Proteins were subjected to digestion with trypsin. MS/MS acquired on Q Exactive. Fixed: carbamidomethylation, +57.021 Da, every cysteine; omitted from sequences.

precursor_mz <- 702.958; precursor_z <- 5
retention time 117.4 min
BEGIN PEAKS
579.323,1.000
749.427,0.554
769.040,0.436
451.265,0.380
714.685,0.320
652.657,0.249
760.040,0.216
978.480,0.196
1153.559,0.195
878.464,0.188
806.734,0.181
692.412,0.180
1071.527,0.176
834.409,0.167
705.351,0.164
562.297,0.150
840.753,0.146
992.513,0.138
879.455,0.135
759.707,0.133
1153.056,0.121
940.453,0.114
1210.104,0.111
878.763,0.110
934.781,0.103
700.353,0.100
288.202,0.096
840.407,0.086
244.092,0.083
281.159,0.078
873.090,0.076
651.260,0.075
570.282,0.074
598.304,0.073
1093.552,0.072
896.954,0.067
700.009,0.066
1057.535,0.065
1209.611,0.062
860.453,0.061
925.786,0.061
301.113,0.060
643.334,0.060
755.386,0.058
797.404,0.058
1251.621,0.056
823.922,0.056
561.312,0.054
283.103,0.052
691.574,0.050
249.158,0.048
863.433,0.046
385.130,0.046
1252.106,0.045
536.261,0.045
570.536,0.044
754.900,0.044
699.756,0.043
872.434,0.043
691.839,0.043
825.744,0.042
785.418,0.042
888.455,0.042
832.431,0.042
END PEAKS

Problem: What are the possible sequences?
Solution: SRGYVKEQFAWRHFYWYLTNEGIQYLR, secure

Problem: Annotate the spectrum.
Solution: 244.092 [internal NE]; 283.103 [internal NEG-H2O]; 288.202 [y2]; 301.113 [internal NEG]; 451.265 [y3]; 561.312 [y4-H2O]; 562.297 [y4-NH3]; 579.323 [y4]; 598.304 [b14^3]; 652.657 [b15^3]; 692.412 [y5]; 714.685 [b16^3]; 749.427 [y6]; 769.040 [b17^3]; 806.734 [b18^3]; 840.407 [b19^3]; 860.453 [y7-H2O]; 878.464 [y7]; 896.954 [b14^2]; 940.453 [b22^3]; 978.480 [b15^2]; 992.513 [y8]; 1071.527 [b16^2]; 1093.552 [y9]; 1153.056 [b17^2]; 1153.559 [b17^2 isotope]; 1209.611 [b18^2]; 1210.104 [b18^2 isotope]; 1251.621 [b19-NH3^2]

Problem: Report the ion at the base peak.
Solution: That peak, m/z 579.323, is y4: the last 4 residues (QYLR), charge 1+.

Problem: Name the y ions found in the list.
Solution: y2, y3, y4, y5, y6, y7, y8 and y9.

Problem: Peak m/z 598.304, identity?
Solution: Assignment for m/z 598.304: b14^3, i.e. the first 14 residues (SRGYVKEQFAWRHF), charge 3+.

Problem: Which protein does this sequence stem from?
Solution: Small ribosomal subunit protein eS10 (Rps10, P63325), residues 54 to 80; the same sequence is also encoded elsewhere (other genes: 1).